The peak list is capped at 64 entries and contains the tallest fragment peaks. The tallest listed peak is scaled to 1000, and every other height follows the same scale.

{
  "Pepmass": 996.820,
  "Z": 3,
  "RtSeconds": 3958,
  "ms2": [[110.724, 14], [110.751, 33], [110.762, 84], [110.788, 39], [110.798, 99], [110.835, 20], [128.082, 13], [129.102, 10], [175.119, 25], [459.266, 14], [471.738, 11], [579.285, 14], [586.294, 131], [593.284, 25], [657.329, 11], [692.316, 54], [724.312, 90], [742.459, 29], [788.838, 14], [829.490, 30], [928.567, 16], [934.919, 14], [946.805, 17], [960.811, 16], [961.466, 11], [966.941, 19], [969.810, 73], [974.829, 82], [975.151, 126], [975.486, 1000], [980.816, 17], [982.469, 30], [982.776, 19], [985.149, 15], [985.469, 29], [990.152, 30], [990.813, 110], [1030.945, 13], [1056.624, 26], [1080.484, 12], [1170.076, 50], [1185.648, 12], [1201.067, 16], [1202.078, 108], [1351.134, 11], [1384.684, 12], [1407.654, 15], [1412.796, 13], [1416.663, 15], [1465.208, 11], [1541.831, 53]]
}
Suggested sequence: RVTNDARENEM(+15.99)DENLEQVSGIIGNLR - confident, 99%
PTMs: oxidation on M11
Elemental formula: C120H202N40O47S
Theoretical neutral mass: 2987.4367 Da
Intensity explained: 67%
Bonds covered: 15 of 25
Neutral mass: 2987.438 Da
Peak labels: 975.486 precursor-CH4SO(3+), 586.294 b5, 990.813 precursor-H2O(3+), 1202.078 y21(2+), 724.312 b12(2+), 1541.831 y14, 1170.076 y21-CH4SO(2+), 829.490 y8, 742.459 y7, 1056.624 y10, 593.284 b10(2+), 175.119 y1, 928.567 y9, 1416.663 y25(2+), 1407.654 b25(2+), 788.838 b13(2+), 459.266 y4, 1030.945 b17(2+), 1412.796 y13, 1080.484 b18(2+), 1185.648 y11, 1384.684 y25-CH4SO(2+), 657.329 b6, 1351.134 b24(2+), 471.738 b8(2+)

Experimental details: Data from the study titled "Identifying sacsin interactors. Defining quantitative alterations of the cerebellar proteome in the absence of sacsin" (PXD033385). Organisms in this study: Homo sapiens and Mus musculus. Sample details: strain: C57BL/6; material: cerebellum; genotype: wild type; extract: whole tissue lysate (8 M urea); method: Orbitrap Exploris 480. The proteins were cleaved with trypsin. MS/MS fragmentation: HCD.